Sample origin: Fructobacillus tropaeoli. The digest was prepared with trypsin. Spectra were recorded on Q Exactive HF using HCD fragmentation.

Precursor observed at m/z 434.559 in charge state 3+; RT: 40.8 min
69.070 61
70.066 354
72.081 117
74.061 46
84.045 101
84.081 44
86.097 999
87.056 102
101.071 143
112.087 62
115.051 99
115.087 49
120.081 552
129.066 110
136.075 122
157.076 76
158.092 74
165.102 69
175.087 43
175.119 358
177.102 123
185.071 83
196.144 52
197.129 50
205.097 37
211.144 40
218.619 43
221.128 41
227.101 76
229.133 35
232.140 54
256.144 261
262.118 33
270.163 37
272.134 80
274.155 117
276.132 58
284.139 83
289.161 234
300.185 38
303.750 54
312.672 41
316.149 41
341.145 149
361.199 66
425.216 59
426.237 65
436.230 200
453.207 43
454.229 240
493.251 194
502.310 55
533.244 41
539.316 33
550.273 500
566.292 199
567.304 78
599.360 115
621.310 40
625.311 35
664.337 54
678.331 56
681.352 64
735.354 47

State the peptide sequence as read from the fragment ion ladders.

The precursor's neutral mass is 1300.655 Da, given m/z 434.559 and charge 3+.

y series, read from the C-terminus, beginning at water plus a proton (19.018):
y1 175.119: +156.101 = R
y2 289.161: +114.042 = N
y3 436.230: +147.069 = F
y4 493.251: +57.021 = G
y5 550.273: +57.022 = G
y6 621.310: +71.037 = A
y7 678.331: +57.021 = G
y8 735.354: +57.023 = G
The whole peptide (MH+) lies 566.31 above the last y ion, matching a gap, left open

b ladder, read from the N-terminal end, beginning with a proton (1.007):
b2 211.144: +210.137 = perhaps L/I + P (order unknown)
b4 454.229: +243.085 = perhaps D + Q, or E + N, or G + W (order unknown)
b(n) 681.352: +227.123 = perhaps A + R, or L/I + N, or Q + V (order unknown)

Between the cleavages of b 454.229 and y 735.354, by the precursor mass: 113.09 = L/I

So far the sequence reads [210.137 Da][243.085 Da]LGGAGGFNR, with masses in place of the unread parts. L is written for L/I.

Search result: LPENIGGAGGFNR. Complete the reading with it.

210.137: LP, 210.137 by calculation
243.085: EN, 243.086 by calculation
Peptide mass: 1300.652 Da (calculated).

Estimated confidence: 0.99
What each peak is:
70.066,P immonium
84.045,E-H2O immonium
86.097,L/I immonium
87.056,N immonium
101.071,GA-CO internal
112.087,R-NH3 immonium
115.051,GG internal
120.081,F immonium
129.066,GA internal
158.092,y1-NH3+
175.119,y1+
177.102,GF-CO internal
205.097,GF internal
211.144,b2+
218.619,y3++
227.101,PE internal
262.118,FN internal
272.134,y2-NH3+
289.161,y2+
341.145,PEN internal
426.237,a4+
436.230,y3+
454.229,b4+
493.251,y4+
533.244,y5-NH3+
550.273,y5+
621.310,y6+
678.331,y7+
681.352,b7+
735.354,y8+